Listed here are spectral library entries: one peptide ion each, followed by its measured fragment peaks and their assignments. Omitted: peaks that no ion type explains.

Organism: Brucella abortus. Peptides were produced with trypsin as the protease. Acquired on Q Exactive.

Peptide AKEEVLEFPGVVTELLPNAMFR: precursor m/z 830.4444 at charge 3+
- 120.08	3 F immonium
- 155.08	3 int(PG)
- 175.12	5 y1
- 183.11	1 b2-17
- 213.09	2 int(TE-18)
- 231.10	6 int(TE)
- 243.13	5 int(LE)
- 254.15	2 int(PGV)
- 283.14	3 int(PNA)
- 322.19	2 y2
- 344.18	3 int(TEL)
- 353.22	6 int(PGVV)
- 368.19	8 y6^2+
- 453.23	5 y3
- 557.29	6 b5
- 638.31	3 y5
- 670.38	2 b6
- 691.37	2 b13-18^2+
- 700.37	2 b13^2+
- 718.34	2 y6-17
- 735.36	100 y6
- 764.89	2 b14^2+
- 765.40	2 b14^2+ isotope
- 799.42	6 b7
- 848.45	29 y7
- 918.49	2 a8
- 946.49	10 b8
- 961.53	20 y8
- 1090.57	9 y9
- 1100.56	8 b10
- 1191.62	16 y10
- 1199.63	10 b11
- 1290.69	4 y11
- 1298.70	3 b12
Confidence in the match: near certain